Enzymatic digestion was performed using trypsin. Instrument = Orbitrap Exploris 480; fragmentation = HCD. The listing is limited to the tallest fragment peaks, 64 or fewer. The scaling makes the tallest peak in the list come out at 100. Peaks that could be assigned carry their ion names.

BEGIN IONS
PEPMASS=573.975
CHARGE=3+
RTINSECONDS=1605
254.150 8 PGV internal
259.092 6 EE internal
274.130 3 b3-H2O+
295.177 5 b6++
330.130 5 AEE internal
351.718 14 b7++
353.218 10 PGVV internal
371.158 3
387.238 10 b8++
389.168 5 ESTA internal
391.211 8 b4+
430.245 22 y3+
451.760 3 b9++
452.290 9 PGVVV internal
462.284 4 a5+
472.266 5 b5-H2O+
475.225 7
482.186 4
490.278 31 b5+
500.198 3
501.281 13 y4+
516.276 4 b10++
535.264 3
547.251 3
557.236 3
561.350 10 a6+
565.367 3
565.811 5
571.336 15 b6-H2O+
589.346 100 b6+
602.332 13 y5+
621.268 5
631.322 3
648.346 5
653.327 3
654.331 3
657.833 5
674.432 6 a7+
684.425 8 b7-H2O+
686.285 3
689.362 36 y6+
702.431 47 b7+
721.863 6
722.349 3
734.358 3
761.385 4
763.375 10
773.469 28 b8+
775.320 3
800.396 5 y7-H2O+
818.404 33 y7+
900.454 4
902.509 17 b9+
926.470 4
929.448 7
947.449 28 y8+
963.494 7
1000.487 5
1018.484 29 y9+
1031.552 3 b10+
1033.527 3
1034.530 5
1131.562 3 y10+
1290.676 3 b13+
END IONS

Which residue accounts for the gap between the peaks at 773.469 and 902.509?
Observed 129.040, residue mass 129.043, matched to glutamate (E).

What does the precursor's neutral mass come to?
Result 1718.903 Da; calc: (m/z − 1.00728) × 3.

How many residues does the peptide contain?
16 residues in total.

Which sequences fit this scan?
HPGVVVIAEESTAWPK
Posterior probability: 0.99

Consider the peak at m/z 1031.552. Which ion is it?
m/z 1031.552 is identified as b10+, representing the first 10 residues (HPGVVVIAEE), charge 1+.

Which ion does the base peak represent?
The ion at m/z 589.346 is b6+, corresponding to the first 6 residues (HPGVVV), charge 1+.